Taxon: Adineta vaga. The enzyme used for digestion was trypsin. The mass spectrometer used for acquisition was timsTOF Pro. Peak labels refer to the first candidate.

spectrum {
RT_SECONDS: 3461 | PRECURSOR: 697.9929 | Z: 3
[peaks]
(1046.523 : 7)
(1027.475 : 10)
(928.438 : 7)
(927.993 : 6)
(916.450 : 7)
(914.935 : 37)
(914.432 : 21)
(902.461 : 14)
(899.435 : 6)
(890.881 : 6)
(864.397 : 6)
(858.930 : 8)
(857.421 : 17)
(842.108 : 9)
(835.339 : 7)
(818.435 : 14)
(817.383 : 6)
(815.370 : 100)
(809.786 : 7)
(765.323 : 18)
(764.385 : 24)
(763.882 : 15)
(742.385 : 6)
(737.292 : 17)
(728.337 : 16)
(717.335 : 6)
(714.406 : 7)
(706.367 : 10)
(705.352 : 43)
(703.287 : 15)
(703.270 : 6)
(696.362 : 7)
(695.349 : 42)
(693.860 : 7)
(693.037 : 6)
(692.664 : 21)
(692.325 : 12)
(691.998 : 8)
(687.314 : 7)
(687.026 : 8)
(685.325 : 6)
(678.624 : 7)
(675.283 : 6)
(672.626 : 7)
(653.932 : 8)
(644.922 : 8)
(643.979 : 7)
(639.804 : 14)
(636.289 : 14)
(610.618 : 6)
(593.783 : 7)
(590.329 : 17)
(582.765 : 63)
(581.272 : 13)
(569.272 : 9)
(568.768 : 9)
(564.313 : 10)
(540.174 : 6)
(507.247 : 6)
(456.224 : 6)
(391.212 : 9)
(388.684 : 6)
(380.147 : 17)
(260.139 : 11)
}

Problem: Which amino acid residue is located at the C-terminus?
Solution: Arginine, written R.

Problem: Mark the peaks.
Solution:
581.272  y4+
728.337  y5+
815.370  y6+
695.349  y11++
763.882  y12++
914.432  y14++
380.147  b3+
703.287  b5+
1027.475  b8+
582.765  b9++
456.224  y7-NH3++
691.998  prec-H2O+++
692.325  prec-NH3+++
692.664  prec-NH3+++ isotope
764.385  y12++ isotope
914.935  y14++ isotope

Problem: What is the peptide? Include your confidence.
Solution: TYDWHPLNHISFYENR
Confidence: 0.99

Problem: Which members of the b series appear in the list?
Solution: b3, b5, b8 and b9.